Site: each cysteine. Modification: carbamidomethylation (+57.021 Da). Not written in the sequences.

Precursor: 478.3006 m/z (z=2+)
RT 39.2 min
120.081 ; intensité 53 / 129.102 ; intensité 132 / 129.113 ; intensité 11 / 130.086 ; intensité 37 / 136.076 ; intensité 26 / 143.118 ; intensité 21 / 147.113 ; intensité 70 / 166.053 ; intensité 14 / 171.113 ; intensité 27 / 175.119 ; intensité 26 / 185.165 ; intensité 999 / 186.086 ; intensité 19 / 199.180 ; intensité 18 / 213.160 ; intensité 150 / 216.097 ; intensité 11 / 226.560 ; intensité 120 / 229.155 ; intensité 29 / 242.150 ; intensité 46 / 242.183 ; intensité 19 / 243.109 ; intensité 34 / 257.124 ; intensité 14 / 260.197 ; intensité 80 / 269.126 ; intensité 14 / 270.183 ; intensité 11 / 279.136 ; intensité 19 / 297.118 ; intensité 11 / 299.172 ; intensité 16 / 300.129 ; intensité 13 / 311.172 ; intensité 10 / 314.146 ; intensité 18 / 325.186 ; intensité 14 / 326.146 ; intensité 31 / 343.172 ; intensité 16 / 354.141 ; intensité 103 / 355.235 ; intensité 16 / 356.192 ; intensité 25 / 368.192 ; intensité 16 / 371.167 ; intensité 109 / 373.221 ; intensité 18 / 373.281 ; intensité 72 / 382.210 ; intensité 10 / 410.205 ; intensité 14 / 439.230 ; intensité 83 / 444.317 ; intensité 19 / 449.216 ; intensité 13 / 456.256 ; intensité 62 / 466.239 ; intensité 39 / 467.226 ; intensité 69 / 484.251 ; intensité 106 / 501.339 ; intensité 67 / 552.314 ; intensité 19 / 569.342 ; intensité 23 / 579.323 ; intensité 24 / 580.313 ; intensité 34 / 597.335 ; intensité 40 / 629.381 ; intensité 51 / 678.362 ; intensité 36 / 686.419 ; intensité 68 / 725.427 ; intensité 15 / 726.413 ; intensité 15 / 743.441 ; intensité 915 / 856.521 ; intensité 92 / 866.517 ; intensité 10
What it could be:
  VIGGQGAILK, 0.99
Molecular formula: C43H78N12O12 | Monoisotopic mass: 954.5862 Da | Mass error: +0.5 ppm | Explained intensity: 69% | From protein: Amidohydrolase (CBS1_09760, A0ABX5QU55) | Position in protein: 121-130 | Observed mass: 954.587 Da | Cleavage: one end was not made by the enzyme
Ion assignments:
- y1, 147.113
- y2, 260.197
- y3, 373.281
- y4, 444.317
- y5, 501.339
- y7, 686.419
- y8, 743.441
- y9, 856.521
- b2, 213.160
- b3, 270.183
- y1-H2O, 129.102
- y1-NH3, 130.086
- y8-NH3, 726.413
- a2, 185.165
- a3, 242.183
- IG-CO internal, 143.118
- IG internal, 171.113
- GQ internal, 186.086
- GAI internal, 242.150
- GGQ internal, 243.109
- QGA internal, 257.124
- GGQG internal, 300.129
- GQGA internal, 314.146
- GAIL internal, 355.235
- IGGQ internal, 356.192

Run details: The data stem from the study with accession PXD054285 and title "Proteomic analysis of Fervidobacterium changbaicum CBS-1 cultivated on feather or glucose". Derived from Fervidobacterium changbaicum. Conditions of this sample: strain: CBS-1; genome: CP026721. Protease: trypsin. Analysis was carried out on Orbitrap Exploris 480.